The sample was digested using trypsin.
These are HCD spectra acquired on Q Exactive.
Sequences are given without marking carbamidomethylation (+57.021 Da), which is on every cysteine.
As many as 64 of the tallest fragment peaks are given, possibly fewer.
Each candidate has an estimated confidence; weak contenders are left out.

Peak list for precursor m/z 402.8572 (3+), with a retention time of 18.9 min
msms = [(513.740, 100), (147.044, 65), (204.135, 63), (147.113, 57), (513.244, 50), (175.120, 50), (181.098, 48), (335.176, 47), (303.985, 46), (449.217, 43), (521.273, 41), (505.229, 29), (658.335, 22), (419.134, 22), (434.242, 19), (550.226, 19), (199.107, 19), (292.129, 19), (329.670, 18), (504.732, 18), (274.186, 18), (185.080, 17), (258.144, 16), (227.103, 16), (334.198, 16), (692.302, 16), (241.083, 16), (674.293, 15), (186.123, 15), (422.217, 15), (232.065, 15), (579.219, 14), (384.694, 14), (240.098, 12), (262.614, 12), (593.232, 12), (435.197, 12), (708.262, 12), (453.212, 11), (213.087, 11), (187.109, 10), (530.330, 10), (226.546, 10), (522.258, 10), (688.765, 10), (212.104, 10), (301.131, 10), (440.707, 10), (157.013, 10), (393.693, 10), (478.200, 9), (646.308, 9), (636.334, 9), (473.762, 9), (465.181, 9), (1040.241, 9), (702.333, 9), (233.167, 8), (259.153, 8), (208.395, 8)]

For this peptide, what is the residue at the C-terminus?
Lysine, symbol K.

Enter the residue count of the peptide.
Length: 10 residues.

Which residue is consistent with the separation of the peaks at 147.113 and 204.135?
Here the gap is 57.022, a match for glycine (G) with its residue mass of 57.021.

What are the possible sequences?
YQEQHSVMGK [0.99]

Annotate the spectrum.
147.113 [y1+] | 186.123 [y2-H2O+] | 187.109 [y2-NH3+] | 204.135 [y2+] | 292.129 [b2+] | 329.670 [y6++] | 335.176 [y3+] | 384.694 [y7-H2O++] | 393.693 [y7++] | 434.242 [y4+] | 449.217 [y8-H2O++] | 513.244 [y9-H2O++] | 513.740 [y9-NH3++] | 521.273 [y5+] | 522.258 [y9++] | 658.335 [y6+]

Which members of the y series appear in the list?
y1, y2, y3, y4, y5, y6, y7 and y9.